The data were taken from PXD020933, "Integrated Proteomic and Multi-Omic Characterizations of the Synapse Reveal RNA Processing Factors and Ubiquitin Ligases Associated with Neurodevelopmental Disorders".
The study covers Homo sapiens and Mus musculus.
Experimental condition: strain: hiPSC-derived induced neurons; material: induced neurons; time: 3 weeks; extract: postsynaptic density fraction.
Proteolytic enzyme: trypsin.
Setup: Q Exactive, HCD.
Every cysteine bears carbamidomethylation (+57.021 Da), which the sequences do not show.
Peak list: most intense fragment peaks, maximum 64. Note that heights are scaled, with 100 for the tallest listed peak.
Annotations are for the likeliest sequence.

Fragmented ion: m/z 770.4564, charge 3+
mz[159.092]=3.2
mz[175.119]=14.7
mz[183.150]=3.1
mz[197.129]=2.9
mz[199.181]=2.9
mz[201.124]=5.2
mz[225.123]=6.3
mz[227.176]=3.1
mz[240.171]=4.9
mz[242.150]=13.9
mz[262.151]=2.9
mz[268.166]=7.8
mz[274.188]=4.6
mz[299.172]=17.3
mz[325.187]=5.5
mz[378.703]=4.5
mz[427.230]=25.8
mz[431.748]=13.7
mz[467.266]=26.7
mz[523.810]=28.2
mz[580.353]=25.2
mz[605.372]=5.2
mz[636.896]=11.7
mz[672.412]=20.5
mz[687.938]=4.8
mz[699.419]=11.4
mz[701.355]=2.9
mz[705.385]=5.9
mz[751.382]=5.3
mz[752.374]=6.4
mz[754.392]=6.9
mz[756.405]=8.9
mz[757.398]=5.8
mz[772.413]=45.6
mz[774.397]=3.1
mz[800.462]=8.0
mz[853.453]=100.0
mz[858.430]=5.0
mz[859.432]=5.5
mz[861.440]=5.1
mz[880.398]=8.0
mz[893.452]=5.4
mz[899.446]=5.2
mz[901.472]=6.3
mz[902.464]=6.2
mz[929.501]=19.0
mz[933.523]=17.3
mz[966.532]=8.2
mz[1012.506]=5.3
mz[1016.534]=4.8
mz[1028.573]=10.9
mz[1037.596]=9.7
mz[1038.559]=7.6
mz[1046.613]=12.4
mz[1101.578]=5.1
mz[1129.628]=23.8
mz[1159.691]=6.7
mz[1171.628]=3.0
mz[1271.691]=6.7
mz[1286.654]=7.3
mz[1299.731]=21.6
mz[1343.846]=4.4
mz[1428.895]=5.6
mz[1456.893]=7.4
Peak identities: y9 (853.453), b11^2 (523.810), b10^2 (467.266), y9^2 (427.230), b12^2 (580.353), b14^2 (672.412), b10 (933.523), y1 (175.119), internal GAL (242.150), b9^2 (431.748), b11 (1046.613), b13^2 (636.896), y8 (756.405), y10 (966.532), b15 (1456.893), b12 (1159.691), y8^2 (378.703), internal LL (227.176), internal LL-28 (199.181)
Peptide call: RALPPAQAGALLLALPPASPSAAR
Estimated confidence: very likely, 90%
Modified residues: none
Monoisotopic mass: 2308.3379 Da
Precursor error: +4.1 ppm
Bonds covered: 9 of 23
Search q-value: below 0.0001
From protein: Immunity-related GTPase family Q protein (IRGQ, Q8WZA9)
Neutral mass: 2308.347 Da
Order not shown by the fragments: R1-G9, P17-A23